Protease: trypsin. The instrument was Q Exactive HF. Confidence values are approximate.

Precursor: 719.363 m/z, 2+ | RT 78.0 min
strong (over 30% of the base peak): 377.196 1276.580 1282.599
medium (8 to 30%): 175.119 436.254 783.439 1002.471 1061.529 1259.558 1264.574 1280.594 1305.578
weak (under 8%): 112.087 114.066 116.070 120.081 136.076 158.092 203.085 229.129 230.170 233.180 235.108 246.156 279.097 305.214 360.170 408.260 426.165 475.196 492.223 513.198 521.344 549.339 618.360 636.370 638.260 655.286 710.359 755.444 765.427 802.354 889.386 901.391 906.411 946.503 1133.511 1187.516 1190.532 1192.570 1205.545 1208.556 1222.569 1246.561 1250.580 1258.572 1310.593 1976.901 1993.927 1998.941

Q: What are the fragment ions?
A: imm R-NH3 at 112.087, imm F at 120.081, imm Y at 136.076, y1-NH3 at 158.092, y1 at 175.119, y2-NH3 at 229.129, y2 at 246.156, tag ion at 305.214, y3-NH3 at 360.170, y3 at 377.196, a1 at 408.260, int. FYD at 426.165, b1 at 436.254, y4-NH3 at 475.196, y4 at 492.223, int. SFYD at 513.198, a2 at 521.344, b2 at 549.339, b3-H2O at 618.360, b3 at 636.370, y5-NH3 at 638.260, y5 at 655.286, parent-H2O^2 at 710.359, a4 at 755.444, b4-H2O at 765.427, b4 at 783.439, y6 at 802.354, y7 at 889.386, b5 at 946.503, y8 at 1002.471, b6 at 1061.529, b7 at 1192.570

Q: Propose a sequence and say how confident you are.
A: (+304.21)-MISFYDMAR, 0.99

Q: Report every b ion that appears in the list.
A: b1, b2, b3, b4, b5, b6 and b7.